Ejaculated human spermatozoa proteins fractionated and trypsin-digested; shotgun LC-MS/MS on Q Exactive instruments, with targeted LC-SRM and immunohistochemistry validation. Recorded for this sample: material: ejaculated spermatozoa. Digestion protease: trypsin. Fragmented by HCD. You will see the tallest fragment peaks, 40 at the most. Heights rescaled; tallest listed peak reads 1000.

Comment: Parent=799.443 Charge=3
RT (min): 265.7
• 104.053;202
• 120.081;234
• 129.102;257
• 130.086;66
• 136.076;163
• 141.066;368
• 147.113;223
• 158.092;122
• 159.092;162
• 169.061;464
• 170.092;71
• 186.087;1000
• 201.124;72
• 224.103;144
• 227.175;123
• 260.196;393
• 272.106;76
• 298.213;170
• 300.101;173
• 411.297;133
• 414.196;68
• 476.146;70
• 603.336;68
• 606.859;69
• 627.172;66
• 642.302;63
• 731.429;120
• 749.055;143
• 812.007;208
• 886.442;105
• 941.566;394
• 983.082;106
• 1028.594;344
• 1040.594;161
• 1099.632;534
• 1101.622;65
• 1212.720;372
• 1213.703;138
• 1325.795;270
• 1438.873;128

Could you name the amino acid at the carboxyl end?
K (lysine).

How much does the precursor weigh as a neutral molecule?
2395.307 Da, calculated as (m/z − 1.00728) × 3.

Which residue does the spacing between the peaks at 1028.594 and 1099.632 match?
A residue mass of 71.037, that of alanine (A), matches the observed gap of 71.038.

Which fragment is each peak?
mz,ion
147.113,y1 +K
260.196,y2 +L
603.336,y5 +LDD
731.429,y6 +K
941.566,y8 +PI
1028.594,y9 +S
1099.632,y10 +A
1212.720,y11 +L
606.859,y11++
1325.795,y12 +L
1438.873,y13 +L
812.007,y15++ +AL
983.082,y18++ +NDI
1040.594,y19++ +D
186.087,b2 +AN
129.102,y1-H2O
130.086,y1-NH3
169.061,b2-NH3
300.101,b3-NH3
158.092,a2
227.175,internal-LL
298.213,internal-IAL
411.297,internal-IALL
414.196,internal-NDIA
476.146,internal-MDND
104.053,M immonium

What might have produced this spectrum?
ANMDNDIALLLLASPIKLDDLK
Conf.: near certain, 99%

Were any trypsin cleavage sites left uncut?
No cut occurred after K17, so the count is 1.

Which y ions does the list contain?
y1, y2, y5, y6, y8, y9, y10, y11, y12, y13, y15, y18 and y19.

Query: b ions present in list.
b2.

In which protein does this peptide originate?
Serine protease 55 (PRSS55, Q6UWB4), residues 151 to 172.